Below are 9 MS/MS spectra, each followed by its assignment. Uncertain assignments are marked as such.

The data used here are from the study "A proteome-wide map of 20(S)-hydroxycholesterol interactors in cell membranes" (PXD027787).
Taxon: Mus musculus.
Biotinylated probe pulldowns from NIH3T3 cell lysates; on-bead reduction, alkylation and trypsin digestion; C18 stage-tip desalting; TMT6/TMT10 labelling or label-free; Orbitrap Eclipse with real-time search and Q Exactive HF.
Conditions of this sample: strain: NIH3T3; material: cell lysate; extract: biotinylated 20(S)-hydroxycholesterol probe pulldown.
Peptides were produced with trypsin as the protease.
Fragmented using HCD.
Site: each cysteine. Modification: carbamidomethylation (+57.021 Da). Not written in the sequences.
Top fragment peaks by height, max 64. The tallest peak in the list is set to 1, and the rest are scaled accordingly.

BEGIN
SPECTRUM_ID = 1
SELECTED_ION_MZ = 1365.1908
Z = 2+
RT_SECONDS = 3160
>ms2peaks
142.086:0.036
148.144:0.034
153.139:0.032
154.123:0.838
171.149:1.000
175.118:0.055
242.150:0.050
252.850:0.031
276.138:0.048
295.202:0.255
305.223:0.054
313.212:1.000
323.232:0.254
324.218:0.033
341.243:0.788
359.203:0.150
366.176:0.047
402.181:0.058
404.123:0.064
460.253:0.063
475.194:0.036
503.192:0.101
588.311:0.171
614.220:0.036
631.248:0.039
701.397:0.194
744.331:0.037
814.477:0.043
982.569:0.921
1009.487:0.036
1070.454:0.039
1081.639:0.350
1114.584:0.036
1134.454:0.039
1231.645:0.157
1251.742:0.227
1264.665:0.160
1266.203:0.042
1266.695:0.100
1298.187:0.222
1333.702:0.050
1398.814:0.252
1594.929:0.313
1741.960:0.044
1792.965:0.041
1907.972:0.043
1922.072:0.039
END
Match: LQCENVQDM[Oxidation]PVFGIVPAIIQTPSR with an M+1 precursor
Confidence: 0.98
Modified residues: oxidation on M9; Formula: C119H194N32O37S2; Measured neutral mass: 2728.367 Da (M+1 peak)
Peaks accounted for: {"y9": 982.569, "y10": 1081.639, "y15": 1594.929, "y13": 1398.814, "y12": 1251.742, "y6": 701.397, "y5": 588.311, "y3": 359.203, "int. CENV": 503.192, "int. CEN": 404.123, "y4": 460.253, "b3": 402.181, "y1": 175.118, "b2": 242.150, "y16": 1741.960, "y7": 814.477, "b9-CH4SO": 1070.454, "b9": 1134.454, "b6": 744.331}

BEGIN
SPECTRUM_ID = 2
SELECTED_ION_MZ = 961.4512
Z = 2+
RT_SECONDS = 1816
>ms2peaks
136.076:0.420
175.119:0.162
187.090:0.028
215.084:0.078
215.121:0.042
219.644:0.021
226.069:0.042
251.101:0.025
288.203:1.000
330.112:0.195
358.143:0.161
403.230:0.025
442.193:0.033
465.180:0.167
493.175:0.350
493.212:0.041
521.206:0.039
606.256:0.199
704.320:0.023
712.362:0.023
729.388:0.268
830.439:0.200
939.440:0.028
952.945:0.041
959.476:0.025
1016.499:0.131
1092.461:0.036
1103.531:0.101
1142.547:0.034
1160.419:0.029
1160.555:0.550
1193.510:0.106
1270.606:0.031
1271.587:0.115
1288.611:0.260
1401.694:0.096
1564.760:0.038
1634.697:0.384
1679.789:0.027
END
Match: M[Oxidation]LD[Dehydrated]YLQGSGETPQTDIR
Confidence: 0.75
Measured neutral mass: 1920.888 Da
Peaks accounted for: {"y2": 288.203, "y11": 1160.555, "immonium Y": 136.076, "b15": 1634.697, "y6": 729.388, "y12": 1288.611, "y7": 830.439, "y1": 175.119, "b3": 358.143, "y9": 1016.499, "y12-NH3": 1271.587, "b11": 1193.510, "y10": 1103.531, "y13": 1401.694, "a4": 493.212, "p-NH3²⁺": 952.945, "b4": 521.206, "y14": 1564.760, "b10": 1092.461, "y11-H2O": 1142.547, "int. PQTD": 442.193, "y12-H2O": 1270.606, "y3": 403.230, "y8": 959.476, "y6-NH3": 712.362}

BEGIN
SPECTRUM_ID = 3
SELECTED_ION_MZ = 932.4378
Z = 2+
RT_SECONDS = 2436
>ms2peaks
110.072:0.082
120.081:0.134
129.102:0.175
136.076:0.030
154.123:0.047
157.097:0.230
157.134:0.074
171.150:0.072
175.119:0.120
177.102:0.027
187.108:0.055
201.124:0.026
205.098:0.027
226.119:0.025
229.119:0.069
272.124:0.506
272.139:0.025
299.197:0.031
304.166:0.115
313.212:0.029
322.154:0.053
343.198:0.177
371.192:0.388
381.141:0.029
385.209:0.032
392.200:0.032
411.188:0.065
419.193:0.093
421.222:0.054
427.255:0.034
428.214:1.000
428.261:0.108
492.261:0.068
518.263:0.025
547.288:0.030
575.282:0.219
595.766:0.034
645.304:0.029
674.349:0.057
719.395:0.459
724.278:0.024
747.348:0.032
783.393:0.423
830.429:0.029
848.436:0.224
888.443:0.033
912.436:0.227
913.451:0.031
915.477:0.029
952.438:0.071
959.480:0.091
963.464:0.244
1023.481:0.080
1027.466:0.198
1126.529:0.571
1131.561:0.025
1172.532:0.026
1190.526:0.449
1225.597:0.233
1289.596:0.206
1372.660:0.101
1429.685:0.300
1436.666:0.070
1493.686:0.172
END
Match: [Carbamyl]-IDVGFVYDEPGHAVM[Oxidation]R
Confidence: 0.90
Modified residues: carbamylation on the N-terminus and oxidation on M15; Formula: C82H122N22O26S; Measured neutral mass: 1862.861 Da
Peaks accounted for: {"b4": 428.214, "y10-CH4SO": 1126.529, "b2": 272.124, "y7-CH4SO": 719.395, "y10": 1190.526, "y7": 783.393, "b3": 371.192, "y13-CH4SO": 1429.685, "y9-CH4SO": 963.464, "y11-CH4SO": 1225.597, "b1": 157.097, "y8": 912.436, "y8-CH4SO": 848.436, "b5": 575.282, "y11": 1289.596, "y9": 1027.466, "a3": 343.198, "a1": 129.102, "y13": 1493.686, "immonium F": 120.081, "y1": 175.119, "int. VGF": 304.166, "y4-CH4SO": 428.261, "y12-CH4SO": 1372.660, "int. DVGF": 419.193, "immonium H": 110.072, "b8": 952.438, "y12": 1436.666, "y4": 492.261, "b6": 674.349, "y3": 421.222, "y2": 322.154, "y10²⁺": 595.766, "y13²⁺": 747.348, "a5": 547.288, "immonium Y": 136.076, "y11²⁺": 645.304, "int. GF-CO": 177.102, "int. GF": 205.098}

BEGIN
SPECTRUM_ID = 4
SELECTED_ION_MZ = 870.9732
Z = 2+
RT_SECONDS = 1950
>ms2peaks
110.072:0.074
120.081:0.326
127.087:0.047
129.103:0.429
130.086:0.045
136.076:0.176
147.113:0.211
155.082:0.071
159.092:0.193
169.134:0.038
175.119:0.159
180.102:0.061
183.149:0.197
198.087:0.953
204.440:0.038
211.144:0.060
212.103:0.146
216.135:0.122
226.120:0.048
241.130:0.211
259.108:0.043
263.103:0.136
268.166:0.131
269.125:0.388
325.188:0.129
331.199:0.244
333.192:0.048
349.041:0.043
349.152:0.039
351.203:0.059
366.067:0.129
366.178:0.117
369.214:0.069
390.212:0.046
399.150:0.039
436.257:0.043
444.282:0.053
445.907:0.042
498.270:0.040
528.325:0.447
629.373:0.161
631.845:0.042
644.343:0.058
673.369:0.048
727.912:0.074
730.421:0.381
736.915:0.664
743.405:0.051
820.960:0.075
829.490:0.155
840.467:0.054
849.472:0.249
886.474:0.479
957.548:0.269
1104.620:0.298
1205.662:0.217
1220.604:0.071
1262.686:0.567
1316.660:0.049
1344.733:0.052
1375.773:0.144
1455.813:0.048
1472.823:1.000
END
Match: [Carbamyl]-GPAPLGTFQVTTPQRK
Confidence: 0.85
Modified residues: carbamylation on the N-terminus; Formula: C77H125N23O23; Measured neutral mass: 1739.932 Da
Peaks accounted for: {"y13": 1472.823, "b2": 198.087, "y13²⁺": 736.915, "y11": 1262.686, "y4": 528.325, "y1-H2O": 129.103, "b3": 269.125, "y6": 730.421, "immonium F": 120.081, "y9": 1104.620, "y8": 957.548, "y10": 1205.662, "y1": 147.113, "a3": 241.130, "int. PL-CO": 183.149, "y5": 629.373, "y7": 829.490, "y12": 1375.773, "int. PLG": 268.166, "b4": 366.178, "y15²⁺": 820.960, "y13-H2O²⁺": 727.912, "int. PLGT": 369.214, "int. PL": 211.144, "int. PLGTFQ": 644.343, "int. PQ": 226.120, "y1-NH3": 130.086, "int. PAPLG": 436.257, "y11²⁺": 631.845}

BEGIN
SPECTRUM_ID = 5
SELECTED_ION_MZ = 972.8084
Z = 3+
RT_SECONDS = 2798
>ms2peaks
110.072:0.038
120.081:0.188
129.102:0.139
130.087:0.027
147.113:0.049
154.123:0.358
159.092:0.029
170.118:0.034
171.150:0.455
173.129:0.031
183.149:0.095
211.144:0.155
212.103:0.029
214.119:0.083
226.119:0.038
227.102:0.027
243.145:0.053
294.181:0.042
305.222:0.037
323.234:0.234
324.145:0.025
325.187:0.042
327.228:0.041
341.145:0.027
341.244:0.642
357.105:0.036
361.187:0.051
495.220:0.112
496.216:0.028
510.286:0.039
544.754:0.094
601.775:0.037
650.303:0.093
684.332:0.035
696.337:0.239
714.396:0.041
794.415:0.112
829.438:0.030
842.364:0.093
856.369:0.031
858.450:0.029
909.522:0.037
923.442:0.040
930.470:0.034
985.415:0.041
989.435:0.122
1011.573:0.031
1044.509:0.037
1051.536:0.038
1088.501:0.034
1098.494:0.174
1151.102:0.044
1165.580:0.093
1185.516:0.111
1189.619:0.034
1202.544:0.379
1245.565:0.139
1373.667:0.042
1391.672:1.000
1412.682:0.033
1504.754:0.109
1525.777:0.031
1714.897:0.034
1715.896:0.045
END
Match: unknown
Measured neutral mass: 2915.403 Da

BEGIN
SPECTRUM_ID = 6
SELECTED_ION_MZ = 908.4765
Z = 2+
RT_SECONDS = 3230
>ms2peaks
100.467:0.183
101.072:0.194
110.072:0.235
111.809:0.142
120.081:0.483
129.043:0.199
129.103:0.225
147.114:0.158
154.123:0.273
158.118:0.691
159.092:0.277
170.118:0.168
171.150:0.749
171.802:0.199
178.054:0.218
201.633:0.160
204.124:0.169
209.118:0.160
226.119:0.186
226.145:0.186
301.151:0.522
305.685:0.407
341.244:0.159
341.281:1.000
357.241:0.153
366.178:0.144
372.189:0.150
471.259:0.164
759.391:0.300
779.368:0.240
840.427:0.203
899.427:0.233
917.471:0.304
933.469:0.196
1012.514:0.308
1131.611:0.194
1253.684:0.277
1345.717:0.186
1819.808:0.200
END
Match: [Carbamyl]-VTGAVDVTLGAVQNSVDK
Confidence: 0.40
Measured neutral mass: 1814.938 Da
Peaks accounted for: {"b3": 301.151, "y9": 917.471, "y1-H2O": 129.103, "y11": 1131.611, "immonium Q": 101.072, "b2-H2O": 226.119, "y13": 1345.717, "b5": 471.259, "y1": 147.114, "b4": 372.189}

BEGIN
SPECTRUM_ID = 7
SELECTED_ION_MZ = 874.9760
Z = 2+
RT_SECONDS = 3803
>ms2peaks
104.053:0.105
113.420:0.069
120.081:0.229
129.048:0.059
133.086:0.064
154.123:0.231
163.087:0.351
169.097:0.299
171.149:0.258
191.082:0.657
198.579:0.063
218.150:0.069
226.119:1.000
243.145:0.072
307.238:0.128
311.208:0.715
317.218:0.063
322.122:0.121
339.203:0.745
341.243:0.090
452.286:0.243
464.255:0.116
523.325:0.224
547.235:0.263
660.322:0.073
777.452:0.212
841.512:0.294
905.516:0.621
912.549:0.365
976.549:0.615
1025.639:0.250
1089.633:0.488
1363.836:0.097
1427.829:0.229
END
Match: [Carbamyl]-FMPAGLIAGASLLM[Oxidation]VAK
Confidence: 0.90
Modified residues: carbamylation on the N-terminus and oxidation on M14; Formula: C79H133N19O21S2; Measured neutral mass: 1747.937 Da
Peaks accounted for: {"int. PAG": 226.119, "int. PAGL": 339.203, "b1": 191.082, "y9": 905.516, "y10": 976.549, "y11": 1089.633, "y10-CH4SO": 912.549, "a1": 163.087, "int. PA": 169.097, "y9-CH4SO": 841.512, "b5": 547.235, "y11-CH4SO": 1025.639, "int. PAGLI": 452.286, "immonium F": 120.081, "y15": 1427.829, "int. PAGLIA": 523.325, "y7": 777.452, "b2": 322.122, "y4": 464.255, "immonium M": 104.053, "y15-CH4SO": 1363.836, "b6": 660.322, "y2": 218.150, "y3": 317.218}

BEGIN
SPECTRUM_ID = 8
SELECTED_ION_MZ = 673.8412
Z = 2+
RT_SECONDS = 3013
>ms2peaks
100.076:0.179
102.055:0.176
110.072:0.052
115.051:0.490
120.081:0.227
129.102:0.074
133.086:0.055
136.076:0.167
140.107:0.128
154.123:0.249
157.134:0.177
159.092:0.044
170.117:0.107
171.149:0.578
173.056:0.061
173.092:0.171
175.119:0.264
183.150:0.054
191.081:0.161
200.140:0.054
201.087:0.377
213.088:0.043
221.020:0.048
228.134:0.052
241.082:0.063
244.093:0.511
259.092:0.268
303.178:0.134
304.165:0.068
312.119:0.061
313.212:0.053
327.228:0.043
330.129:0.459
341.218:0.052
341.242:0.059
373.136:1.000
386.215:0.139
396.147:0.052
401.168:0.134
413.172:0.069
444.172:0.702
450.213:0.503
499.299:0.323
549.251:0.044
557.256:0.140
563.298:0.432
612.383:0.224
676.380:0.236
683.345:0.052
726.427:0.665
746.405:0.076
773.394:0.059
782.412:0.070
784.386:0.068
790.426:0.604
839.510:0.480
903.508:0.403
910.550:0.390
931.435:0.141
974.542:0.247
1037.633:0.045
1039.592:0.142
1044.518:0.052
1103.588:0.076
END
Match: [Carbamyl]-AEEALNLLM[Oxidation]QR
Confidence: 0.90
Modified residues: carbamylation on the N-terminus and oxidation on M9; Formula: C55H95N17O20S; Measured neutral mass: 1345.668 Da
Peaks accounted for: {"b3": 373.136, "b4": 444.172, "y6-CH4SO": 726.427, "y6": 790.426, "b2": 244.093, "y3": 450.213, "b1": 115.051, "y7-CH4SO": 839.510, "int. EEA": 330.129, "y4": 563.298, "y7": 903.508, "y8-CH4SO": 910.550, "int. EA": 201.087, "y4-CH4SO": 499.299, "int. EE": 259.092, "y1": 175.119, "y8": 974.542, "y5": 676.380, "y5-CH4SO": 612.383, "immonium E": 102.055, "int. EA-CO": 173.092, "y9-CH4SO": 1039.592, "b5": 557.256, "y3-CH4SO": 386.215, "y2": 303.178, "y9": 1103.588, "b7": 784.386, "int. EE-H2O": 241.082, "int. EEA-H2O": 312.119, "y6-NH3": 773.394, "int. LN-CO": 200.140, "int. LNL": 341.218, "int. LN": 228.134}

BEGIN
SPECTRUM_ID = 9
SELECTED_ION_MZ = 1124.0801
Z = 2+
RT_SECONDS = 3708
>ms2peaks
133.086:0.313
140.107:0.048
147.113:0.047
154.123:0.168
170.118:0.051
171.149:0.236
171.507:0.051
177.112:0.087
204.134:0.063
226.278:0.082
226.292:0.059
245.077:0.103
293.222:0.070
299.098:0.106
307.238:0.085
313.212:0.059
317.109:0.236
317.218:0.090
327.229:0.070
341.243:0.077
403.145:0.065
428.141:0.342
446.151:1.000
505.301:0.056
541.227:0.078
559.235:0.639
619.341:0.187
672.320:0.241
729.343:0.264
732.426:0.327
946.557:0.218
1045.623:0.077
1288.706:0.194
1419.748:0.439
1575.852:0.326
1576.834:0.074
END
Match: [Carbamyl]-GTDELLGVMDQVTIINSTLGK
Confidence: 0.85
Modified residues: carbamylation on the N-terminus; Formula: C95H163N25O35S; Measured neutral mass: 2246.146 Da
Peaks accounted for: {"b4": 446.151, "b5": 559.235, "y13": 1419.748, "b4-H2O": 428.141, "y7": 732.426, "y15": 1575.852, "b7": 729.343, "b6": 672.320, "b3": 317.109, "y9": 946.557, "y12": 1288.706, "y6": 619.341, "b3-H2O": 299.098, "int. DE": 245.077, "y3": 317.218, "b5-H2O": 541.227, "y10": 1045.623, "y2": 204.134, "y5": 505.301, "y1": 147.113}